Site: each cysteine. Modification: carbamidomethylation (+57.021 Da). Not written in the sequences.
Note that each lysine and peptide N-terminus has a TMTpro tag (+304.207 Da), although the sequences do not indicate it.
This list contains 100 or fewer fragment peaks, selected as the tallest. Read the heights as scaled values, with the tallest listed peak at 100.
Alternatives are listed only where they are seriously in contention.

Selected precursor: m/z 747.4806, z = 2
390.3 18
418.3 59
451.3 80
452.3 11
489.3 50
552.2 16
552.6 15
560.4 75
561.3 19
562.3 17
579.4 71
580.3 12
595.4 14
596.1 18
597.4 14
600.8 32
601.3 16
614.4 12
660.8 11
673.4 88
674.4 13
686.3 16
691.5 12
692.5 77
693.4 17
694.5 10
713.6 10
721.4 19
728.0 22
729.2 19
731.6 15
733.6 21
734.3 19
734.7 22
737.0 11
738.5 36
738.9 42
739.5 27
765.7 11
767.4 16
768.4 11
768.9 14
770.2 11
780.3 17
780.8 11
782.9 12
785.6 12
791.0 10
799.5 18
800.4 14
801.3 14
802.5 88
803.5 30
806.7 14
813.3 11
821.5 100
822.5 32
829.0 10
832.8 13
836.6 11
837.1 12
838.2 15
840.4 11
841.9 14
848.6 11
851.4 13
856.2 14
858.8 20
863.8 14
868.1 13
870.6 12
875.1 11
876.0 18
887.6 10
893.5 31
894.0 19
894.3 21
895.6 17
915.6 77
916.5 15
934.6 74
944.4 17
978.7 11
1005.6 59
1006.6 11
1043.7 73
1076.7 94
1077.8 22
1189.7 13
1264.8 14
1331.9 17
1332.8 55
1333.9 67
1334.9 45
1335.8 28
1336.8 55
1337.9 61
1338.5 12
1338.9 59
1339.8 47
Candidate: LAAIEIQK [near certain, 99%]
PTMs: only the fixed ones; Calculated mass: 1492.9474 Da; Matched intensity: 47%; Backbone bonds with an ion: 7 of 7; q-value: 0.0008; Measured neutral mass: 1492.947 Da; Order taken from the database: none
Ion assignments:
390.3: a1
418.3: b1
451.3: y1
452.3: y1 isotope
489.3: b2
560.4: b3
561.3: b3 isotope
579.4: y2
580.3: y2 isotope
673.4: b4
674.4: b4 isotope
692.5: y3
693.4: y3 isotope
738.5: precursor-H2O++
802.5: b5
803.5: b5 isotope
821.5: y4
822.5: y4 isotope
915.6: b6
916.5: b6 isotope
934.6: y5
1005.6: y6
1006.6: y6 isotope
1043.7: b7
1076.7: y7
1077.8: y7 isotope

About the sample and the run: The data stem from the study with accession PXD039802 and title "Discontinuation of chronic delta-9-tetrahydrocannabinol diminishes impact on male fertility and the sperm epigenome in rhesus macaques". The specimen is from Macaca mulatta. Recorded for this sample: run type: fraction series; material: seminal fluid; mixed conditions: pre-THC, moderate THC, heavy THC and post-discontinuation samples plus pooled reference. Proteins were cut into peptides with trypsin. Measured on Orbitrap Fusion. Fragment masses are of low resolution, good to about 0.5 m/z.